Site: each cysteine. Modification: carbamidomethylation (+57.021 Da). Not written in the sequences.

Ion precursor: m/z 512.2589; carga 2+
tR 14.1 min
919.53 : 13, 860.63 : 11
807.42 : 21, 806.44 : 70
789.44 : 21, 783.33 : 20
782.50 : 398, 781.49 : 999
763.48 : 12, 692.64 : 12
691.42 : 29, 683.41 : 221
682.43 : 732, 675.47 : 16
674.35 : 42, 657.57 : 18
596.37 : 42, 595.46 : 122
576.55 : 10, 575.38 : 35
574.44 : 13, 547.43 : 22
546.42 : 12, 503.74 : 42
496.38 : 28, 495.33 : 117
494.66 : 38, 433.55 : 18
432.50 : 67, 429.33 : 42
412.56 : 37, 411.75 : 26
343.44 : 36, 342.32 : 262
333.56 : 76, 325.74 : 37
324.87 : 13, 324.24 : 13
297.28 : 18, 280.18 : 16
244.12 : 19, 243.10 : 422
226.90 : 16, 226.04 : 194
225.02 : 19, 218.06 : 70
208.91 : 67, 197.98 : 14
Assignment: NQVSYVDAK - high, 99%
PTMs: none | Molecular formula: C44H70N12O16 | Share of listed intensity explained: 83% | Bonds covered: 6 of 8 | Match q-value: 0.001 | Species: Streptomyces lividans | Measured neutral mass: 1022.503 Da
Ion assignments:
mz,ion
781.49,y7
682.43,y6
243.10,b2
782.50,y7 M+1
342.32,b3
683.41,y6 M+1
226.04,b2-NH3
595.46,y5
806.44,b7
218.06,y2
432.50,y4
429.33,b4
674.35,b6-NH3
596.37,y5 M+1
575.38,b5-NH3
691.42,b6
807.42,b7 M+1
789.44,b7-NH3
433.55,y4 M+1
675.47,b6-NH3 M+1
576.55,b5-NH3 M+1

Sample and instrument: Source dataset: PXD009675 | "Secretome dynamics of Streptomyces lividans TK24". The sample was obtained from Streptomyces lividans TK24. Conditions of this sample: strain: TK24; material: culture supernatant (secretome); medium: minimal medium; time: late-log exponential phase; method: in-solution digestion. The digesting enzyme was trypsin. Tandem mass spectra were obtained by CID. The fragment scans are low resolution (about ±0.5 m/z).